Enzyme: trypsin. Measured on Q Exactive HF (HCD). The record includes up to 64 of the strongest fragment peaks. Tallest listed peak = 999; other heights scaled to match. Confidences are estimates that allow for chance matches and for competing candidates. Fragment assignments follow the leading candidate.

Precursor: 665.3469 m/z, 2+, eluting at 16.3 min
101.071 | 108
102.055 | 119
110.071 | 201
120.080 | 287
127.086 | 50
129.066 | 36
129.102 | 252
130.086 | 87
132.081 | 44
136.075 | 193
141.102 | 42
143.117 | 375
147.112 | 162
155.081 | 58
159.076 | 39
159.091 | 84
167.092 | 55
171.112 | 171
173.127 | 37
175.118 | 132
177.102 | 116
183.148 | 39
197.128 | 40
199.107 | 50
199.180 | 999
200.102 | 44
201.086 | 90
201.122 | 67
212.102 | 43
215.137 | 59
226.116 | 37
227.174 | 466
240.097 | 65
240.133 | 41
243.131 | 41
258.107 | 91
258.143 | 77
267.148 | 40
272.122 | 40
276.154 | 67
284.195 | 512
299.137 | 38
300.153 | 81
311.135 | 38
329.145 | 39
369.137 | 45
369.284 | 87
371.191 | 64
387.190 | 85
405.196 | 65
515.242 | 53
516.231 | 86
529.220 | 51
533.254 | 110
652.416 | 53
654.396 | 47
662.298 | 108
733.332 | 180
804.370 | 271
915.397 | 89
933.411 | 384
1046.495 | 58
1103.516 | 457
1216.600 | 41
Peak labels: y1+ (147.112) | y2+ (276.154) | y3+ (405.196) | y4+ (533.254) | y5+ (662.298) | y6+ (733.332) | y7+ (804.370) | y8+ (933.411) | y9+ (1046.495) | y10+ (1103.516) | y11+ (1216.600) | b2+ (227.174) | b3+ (284.195) | y1-H2O+ (129.102) | y1-NH3+ (130.086) | y2-H2O+ (258.143) | y4-H2O+ (515.242) | y4-NH3+ (516.231) | y8-H2O+ (915.397) | a2+ (199.180) | LG-CO internal (143.117) | LG internal (171.112) | EA internal (201.086) | IE-CO internal (215.137) | EQ-H2O internal (240.097) | IE internal (243.131) | EQ internal (258.107) | EAA internal (272.122) | GIE internal (300.153) | AEQ-H2O internal (311.135) | AEQ internal (329.145) | GIEA internal (371.191) | Q immonium (101.071) | E immonium (102.055)
Peptide candidates:
1. LLGIEAAEQEEK | confident
PTMs: none | Molecular formula: C57H96N14O22 | Error: -2.3 ppm | Bonds covered: 11 of 11 | Residues whose order the peaks leave open: none